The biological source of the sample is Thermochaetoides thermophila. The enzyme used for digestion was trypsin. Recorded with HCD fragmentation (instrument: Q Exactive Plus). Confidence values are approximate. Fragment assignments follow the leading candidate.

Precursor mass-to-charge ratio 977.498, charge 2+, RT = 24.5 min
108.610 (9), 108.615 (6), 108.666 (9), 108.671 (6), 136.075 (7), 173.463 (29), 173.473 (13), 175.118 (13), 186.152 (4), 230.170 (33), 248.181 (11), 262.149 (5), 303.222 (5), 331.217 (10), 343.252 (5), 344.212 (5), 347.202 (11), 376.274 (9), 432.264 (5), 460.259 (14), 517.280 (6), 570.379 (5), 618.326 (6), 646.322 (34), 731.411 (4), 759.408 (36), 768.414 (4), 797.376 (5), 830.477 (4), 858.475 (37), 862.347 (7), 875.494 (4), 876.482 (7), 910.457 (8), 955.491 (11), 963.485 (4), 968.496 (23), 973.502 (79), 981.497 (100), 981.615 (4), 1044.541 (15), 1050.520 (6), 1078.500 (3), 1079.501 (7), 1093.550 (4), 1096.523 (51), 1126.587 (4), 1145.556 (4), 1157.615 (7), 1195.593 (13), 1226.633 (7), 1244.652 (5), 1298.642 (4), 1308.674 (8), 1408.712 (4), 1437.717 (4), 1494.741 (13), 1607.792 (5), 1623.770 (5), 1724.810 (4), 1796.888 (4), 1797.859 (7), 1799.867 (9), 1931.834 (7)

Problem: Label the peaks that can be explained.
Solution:
175.118 y1
347.202 y3
797.376 y7
910.457 y8
981.497 y9
1096.523 y10
1195.593 y11
1308.674 y12
1437.717 y13
1494.741 y14
1623.770 y15
331.217 b1
460.259 b2
517.280 b3
646.322 b4
759.408 b5
858.475 b6
973.502 b7
1044.541 b8
1157.615 b9
1244.652 b10
1607.792 b13
963.485 y9-H2O
1079.501 y10-NH3
955.491 b7-H2O
1226.633 b10-H2O
303.222 a1
432.264 a2
618.326 a4
731.411 a5
830.477 a6
968.496 p-H2O^2
136.075 Imm-Y
230.170 cleaved tag

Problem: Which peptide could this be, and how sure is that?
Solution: (tmt)-TEGELVN(deam)ALSYAEATR
Confidence: 0.99
Lower-ranked matches: none

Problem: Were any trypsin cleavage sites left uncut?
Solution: It has none.

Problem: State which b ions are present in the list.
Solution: b1, b2, b3, b4, b5, b6, b7, b8, b9, b10 and b13.

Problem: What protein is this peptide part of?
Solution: Mitochondrial import receptor subunit-like protein (CTHT_0062880, G0SE88, Chaetomium thermophilum), residues 578 to 593.

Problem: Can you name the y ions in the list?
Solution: y1, y3, y7, y8, y9, y10, y11, y12, y13, y14 and y15.